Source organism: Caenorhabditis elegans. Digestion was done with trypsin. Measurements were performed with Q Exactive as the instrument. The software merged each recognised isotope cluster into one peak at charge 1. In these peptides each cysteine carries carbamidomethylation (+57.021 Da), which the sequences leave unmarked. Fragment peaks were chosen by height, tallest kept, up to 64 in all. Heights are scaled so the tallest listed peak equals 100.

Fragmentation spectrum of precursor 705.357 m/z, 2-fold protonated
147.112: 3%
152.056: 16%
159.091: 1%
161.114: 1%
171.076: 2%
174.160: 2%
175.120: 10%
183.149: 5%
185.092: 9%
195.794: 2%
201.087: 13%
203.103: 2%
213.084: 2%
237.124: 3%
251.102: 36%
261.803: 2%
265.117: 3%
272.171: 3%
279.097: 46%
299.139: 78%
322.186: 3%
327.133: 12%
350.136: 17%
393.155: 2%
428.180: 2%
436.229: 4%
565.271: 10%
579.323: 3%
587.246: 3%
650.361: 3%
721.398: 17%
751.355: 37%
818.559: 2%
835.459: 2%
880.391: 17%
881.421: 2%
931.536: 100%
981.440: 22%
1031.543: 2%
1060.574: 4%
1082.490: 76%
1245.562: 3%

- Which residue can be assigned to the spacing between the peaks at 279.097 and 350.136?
  Gap: 71.039 | Match: alanine (A) | Residue mass: 71.037

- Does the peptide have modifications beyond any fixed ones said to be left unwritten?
  None to report.

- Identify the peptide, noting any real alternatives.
  DYAEPIAAAYVAR
Confidence in the match: high, 99%

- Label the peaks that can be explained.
  y1 (175.12), internal AE (201.09), a2 (251.10), b2 (279.10), b3 (350.14), y5 (579.32), y6 (650.36), y7 (721.40), y9 (931.54), y10 (1060.57)

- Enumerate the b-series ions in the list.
  b2 and b3.

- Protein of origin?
  Chondroitin proteoglycan 1 (cpg-1, Q17802), residues 311 to 323.

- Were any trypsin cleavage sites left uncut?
  No missed sites.

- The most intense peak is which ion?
  For m/z 931.536, the assignment is y9: the last 9 residues (PIAAAYVAR), charge 1+.